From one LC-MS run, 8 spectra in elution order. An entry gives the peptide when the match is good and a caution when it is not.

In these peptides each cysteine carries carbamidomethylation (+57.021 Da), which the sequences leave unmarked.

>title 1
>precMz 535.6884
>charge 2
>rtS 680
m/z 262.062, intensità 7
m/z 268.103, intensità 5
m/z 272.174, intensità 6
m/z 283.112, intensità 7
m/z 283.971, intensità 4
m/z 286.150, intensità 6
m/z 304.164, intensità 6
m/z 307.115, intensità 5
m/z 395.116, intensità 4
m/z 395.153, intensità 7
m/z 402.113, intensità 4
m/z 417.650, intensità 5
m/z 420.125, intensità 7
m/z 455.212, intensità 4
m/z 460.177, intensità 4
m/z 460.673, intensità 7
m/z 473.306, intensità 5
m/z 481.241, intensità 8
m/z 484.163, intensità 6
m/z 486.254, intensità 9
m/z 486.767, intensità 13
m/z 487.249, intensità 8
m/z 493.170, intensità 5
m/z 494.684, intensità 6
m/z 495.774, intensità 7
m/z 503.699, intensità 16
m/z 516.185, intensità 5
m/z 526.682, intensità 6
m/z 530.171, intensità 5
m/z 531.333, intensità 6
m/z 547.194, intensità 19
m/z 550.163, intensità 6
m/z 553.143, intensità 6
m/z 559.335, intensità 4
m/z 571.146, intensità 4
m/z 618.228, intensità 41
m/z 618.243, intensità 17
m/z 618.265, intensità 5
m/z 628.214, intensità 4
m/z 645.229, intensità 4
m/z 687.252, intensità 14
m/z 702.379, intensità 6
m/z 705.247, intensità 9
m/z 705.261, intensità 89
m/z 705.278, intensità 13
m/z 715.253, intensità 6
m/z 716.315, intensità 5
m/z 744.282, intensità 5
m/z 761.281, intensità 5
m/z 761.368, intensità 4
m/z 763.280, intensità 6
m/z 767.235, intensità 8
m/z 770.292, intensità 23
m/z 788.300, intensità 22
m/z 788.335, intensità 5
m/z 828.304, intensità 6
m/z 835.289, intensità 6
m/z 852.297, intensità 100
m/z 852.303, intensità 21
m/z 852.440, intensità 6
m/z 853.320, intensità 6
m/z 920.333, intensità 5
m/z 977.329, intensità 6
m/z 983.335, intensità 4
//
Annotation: {"304.164": "y2 +ER", "547.194": "y3 +Y(+79.97)", "618.228": "y4 +A", "705.261": "y5 +S", "852.297": "y6 +M(+15.99)", "983.335": "y7 +M", "286.150": "y2-H2O", "530.171": "y3-NH3", "687.252": "y5-H2O", "788.300": "y6-CH4SO", "417.650": "y6-H2O^2+", "526.682": "precursor-H2O^2+"}
Top hit: SMM(+15.99)SAY(+79.97)ER
How sure: almost certain, 99%
Formula: C39H64N11O18PS2 | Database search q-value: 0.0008 | Order not fixed by the main ion series: E7-R8

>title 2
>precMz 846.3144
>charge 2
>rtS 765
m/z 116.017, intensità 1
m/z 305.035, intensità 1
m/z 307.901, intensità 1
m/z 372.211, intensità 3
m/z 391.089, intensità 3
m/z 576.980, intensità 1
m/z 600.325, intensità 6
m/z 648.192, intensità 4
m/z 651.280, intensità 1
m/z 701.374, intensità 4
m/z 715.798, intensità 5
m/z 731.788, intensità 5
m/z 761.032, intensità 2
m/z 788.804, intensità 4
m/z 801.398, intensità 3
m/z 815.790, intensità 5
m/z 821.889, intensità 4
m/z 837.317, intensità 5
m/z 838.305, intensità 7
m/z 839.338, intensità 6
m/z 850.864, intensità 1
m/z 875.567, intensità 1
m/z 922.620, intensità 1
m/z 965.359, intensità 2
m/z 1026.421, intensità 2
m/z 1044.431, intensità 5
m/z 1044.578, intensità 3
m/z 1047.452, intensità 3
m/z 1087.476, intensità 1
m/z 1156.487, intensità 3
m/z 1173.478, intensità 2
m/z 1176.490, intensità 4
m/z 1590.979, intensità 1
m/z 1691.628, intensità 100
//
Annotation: {"801.398": "y7", "1044.431": "y8 +Y(+79.97)", "1173.478": "y9 +E", "651.280": "y10^2+ +Q", "788.804": "y12^2+ +DC", "391.089": "b3 +DDC", "648.192": "b5 +QE", "1026.421": "y8-H2O", "837.317": "precursor-H2O^2+", "1691.628": "precursor"}
Top hit: DDCQEY(+79.97)TTEVHSK
How sure: highly likely, 85%
Other possibilities: something else (less likely, 15%)
Formula: C65H99N18O31PS | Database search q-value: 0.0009 | Order not fixed by the main ion series: D2-C3, T7-K13

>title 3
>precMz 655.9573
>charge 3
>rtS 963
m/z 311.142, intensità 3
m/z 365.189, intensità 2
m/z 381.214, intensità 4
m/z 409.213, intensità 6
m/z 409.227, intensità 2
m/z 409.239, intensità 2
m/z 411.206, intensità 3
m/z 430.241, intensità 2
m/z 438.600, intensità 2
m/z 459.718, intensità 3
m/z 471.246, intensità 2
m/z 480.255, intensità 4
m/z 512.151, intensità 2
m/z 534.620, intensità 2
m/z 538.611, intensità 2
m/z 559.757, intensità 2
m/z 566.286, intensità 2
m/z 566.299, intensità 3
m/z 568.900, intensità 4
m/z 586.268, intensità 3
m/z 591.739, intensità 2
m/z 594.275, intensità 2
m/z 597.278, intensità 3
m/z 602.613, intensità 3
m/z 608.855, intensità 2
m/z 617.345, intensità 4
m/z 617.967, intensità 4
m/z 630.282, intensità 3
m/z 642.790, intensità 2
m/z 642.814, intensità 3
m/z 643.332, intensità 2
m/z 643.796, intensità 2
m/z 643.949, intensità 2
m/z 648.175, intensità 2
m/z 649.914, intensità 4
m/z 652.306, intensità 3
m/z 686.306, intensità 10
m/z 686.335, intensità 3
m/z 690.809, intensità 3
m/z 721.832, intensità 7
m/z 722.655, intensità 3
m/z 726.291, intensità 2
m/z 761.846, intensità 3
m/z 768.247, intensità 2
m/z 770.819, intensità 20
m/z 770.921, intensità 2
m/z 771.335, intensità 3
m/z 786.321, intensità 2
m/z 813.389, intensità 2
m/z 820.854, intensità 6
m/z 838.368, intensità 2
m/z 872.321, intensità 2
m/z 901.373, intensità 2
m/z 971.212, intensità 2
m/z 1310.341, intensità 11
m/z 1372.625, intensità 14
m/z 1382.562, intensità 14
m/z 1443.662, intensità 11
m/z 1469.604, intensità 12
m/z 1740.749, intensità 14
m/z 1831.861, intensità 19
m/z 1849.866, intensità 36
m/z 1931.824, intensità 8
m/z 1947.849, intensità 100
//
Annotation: {"459.718": "y7^2+", "1382.562": "y11", "1469.604": "y12 +S", "770.819": "y13^2+ +A", "1740.749": "y15 +TV", "594.275": "y10-H3PO4^2+", "642.790": "y11-H3PO4^2+", "686.306": "y12-H3PO4^2+", "726.291": "y12-H2O^2+", "721.832": "y13-H3PO4^2+", "409.213": "b4-NH3", "566.299": "b6-H2O", "901.373": "b16-H2O^2+"}
Top hit: QPTVASPAES(+79.97)DEENRQK
How sure: highly likely, 90%
Formula: C76H125N24O35P | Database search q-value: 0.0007 | Order not fixed by the main ion series: Q1-P2, T3-V4, P7-S10, D11-K17

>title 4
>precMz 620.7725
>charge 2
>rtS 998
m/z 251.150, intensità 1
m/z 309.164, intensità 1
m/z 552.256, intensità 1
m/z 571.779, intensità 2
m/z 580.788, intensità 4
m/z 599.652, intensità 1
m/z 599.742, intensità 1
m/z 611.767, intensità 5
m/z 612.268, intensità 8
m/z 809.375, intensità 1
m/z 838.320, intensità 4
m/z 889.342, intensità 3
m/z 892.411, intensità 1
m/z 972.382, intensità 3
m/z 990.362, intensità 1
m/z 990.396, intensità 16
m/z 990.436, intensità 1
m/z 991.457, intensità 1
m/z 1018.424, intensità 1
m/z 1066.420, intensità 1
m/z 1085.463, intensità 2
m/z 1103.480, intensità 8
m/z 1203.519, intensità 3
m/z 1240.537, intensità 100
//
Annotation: {"889.342": "y6", "990.396": "y7 +T", "1103.480": "y8 +L", "251.150": "b2 +HL", "838.320": "b6", "1066.420": "b8 +VE", "972.382": "y7-H2O", "1085.463": "y8-H2O", "571.779": "precursor-H3PO4^2+", "611.767": "precursor-H2O^2+", "612.268": "precursor-NH3^2+", "1240.537": "precursor"}
Top hit: HLTY(+79.97)ENVER
How sure: almost certain, 98%
Formula: C50H78N15O20P | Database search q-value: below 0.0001 | Order not fixed by the main ion series: Y4-N6, V7-E8

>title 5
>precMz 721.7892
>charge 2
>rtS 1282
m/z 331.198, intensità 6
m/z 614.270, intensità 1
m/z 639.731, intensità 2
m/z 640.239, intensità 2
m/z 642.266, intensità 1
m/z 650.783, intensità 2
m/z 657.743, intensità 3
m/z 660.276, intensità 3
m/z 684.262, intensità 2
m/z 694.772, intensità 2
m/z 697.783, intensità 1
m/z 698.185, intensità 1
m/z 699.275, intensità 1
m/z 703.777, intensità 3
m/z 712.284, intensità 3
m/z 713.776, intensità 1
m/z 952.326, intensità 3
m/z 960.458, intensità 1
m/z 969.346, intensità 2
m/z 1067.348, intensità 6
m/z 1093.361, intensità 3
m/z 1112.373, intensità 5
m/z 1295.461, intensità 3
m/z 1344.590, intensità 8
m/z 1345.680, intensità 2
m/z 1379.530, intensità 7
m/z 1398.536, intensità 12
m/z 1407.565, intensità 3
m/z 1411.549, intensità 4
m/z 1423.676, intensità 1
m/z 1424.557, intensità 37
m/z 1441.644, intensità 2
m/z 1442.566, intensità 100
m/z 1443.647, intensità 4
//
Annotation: {"331.198": "y3 +PSK", "1112.373": "b9", "1442.566": "precursor"}
Top hit: AAMY(+79.97)DIISS(+79.97)PSK
How sure: less likely, 35%
Other possibilities: AAMY(+79.97)DIIS(+79.97)SPSK (less likely, 15%); AAMYDIIS(+79.97)S(+79.97)PSK (less likely, 10%); something else (about even, 40%)
Too few site-determining ions to place the modification firmly.

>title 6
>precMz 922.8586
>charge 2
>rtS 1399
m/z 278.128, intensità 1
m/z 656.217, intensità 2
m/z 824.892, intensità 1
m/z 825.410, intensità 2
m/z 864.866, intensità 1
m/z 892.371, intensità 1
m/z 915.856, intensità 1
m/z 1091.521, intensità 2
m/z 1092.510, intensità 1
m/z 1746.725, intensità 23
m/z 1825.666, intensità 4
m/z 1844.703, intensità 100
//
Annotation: {"1091.521": "y10", "278.128": "b3-H3PO4", "656.217": "b6-H3PO4", "1844.703": "precursor"}
Top hit: HT(+79.97)GPNS(+79.97)PDTANDGFVR
How sure: about even, 55%
Other possibilities: something else (about even, 45%)

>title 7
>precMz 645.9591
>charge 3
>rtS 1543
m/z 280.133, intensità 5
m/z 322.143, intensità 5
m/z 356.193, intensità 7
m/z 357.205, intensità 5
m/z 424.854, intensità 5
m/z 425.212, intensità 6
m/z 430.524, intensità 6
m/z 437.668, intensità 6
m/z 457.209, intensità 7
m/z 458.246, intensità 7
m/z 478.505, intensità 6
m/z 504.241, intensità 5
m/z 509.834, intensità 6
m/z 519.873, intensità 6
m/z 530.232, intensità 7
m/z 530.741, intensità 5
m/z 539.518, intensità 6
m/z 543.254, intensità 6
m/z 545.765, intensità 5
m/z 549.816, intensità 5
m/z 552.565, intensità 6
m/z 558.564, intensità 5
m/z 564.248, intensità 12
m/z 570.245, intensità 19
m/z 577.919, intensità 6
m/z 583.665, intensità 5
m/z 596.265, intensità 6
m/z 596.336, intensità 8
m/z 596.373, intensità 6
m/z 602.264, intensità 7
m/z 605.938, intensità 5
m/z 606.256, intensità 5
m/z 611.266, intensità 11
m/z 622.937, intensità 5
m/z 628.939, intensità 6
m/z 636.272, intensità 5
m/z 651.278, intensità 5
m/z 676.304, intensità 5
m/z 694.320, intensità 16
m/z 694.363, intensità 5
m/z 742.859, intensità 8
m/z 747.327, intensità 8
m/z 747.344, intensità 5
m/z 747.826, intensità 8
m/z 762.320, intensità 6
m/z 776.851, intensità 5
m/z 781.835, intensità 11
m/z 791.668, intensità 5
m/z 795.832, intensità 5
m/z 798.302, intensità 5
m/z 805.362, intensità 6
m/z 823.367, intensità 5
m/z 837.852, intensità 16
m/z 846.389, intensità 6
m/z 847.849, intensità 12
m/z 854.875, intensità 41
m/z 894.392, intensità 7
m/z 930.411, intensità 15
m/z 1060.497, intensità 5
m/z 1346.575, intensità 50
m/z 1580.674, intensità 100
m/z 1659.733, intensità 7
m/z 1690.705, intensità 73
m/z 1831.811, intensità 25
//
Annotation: {"762.320": "y5", "930.411": "y7 +PA", "530.232": "y8^2+ +E", "1346.575": "y11 +GTE", "747.327": "y12^2+ +F", "1580.674": "y13 +S", "854.875": "y14^2+ +Q", "570.245": "y14^3+", "356.193": "b3 +NLQ", "636.272": "y10-H2O^2+", "781.835": "y13-H2O^2+", "1690.705": "y14-H2O", "425.212": "b4-H2O", "747.826": "y12^2+ isotope"}
Top hit: NLQSFGTEEPAY(+79.97)STRR
How sure: highly likely, 85%
Other possibilities: something else (less likely, 15%)
Formula: C79H123N24O31P | Order not fixed by the main ion series: N1-L2, G6-E8, P10-A11, Y12-R16

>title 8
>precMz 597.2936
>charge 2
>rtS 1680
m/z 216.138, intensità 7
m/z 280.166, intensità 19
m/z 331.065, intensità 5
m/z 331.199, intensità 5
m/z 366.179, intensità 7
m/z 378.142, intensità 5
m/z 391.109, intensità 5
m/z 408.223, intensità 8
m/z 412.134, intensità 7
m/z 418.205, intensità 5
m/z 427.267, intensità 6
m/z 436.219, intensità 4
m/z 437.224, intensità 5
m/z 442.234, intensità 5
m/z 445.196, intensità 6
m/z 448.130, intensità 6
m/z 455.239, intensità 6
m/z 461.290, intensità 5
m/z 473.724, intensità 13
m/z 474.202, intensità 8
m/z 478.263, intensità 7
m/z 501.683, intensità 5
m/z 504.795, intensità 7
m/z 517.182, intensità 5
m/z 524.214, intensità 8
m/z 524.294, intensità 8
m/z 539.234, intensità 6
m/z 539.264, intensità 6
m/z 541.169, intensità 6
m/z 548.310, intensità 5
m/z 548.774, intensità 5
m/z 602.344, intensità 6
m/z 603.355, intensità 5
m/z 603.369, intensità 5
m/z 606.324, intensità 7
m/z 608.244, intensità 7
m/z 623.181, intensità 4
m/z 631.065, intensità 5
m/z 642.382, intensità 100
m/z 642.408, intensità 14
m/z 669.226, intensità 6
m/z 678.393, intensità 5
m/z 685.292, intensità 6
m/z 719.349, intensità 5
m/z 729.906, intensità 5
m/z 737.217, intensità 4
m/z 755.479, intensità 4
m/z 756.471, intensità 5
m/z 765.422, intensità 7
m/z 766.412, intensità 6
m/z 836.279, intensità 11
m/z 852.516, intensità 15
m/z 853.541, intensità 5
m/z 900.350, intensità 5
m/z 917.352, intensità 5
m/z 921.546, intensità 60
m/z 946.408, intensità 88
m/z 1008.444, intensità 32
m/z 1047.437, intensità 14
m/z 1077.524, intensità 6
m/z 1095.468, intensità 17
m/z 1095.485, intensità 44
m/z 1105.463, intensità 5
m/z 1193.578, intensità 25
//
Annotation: {"331.199": "y3 +PSK", "642.382": "y6 +PLT", "755.479": "y7 +I", "852.516": "y8 +P", "216.138": "y2-H2O", "921.546": "y9-H3PO4", "504.795": "y10-H3PO4^2+", "765.422": "b8-H3PO4", "548.310": "precursor-H3PO4^2+", "1193.578": "precursor", "378.142": "internal S(+79.97)PI"}
Top hit: SSS(+79.97)PIPLTPSK
How sure: more likely than not, 70%
Other possibilities: SS(+79.97)SPIPLTPSK (less likely, 20%); S(+79.97)SSPIPLTPSK (less likely, 10%)
Too few site-determining ions to place the modification firmly.

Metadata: The material is from Homo sapiens. The sample: strain: HEK293T; material: cell lysate; extract: TiO2 phosphopeptide enrichment. Protease used: trypsin.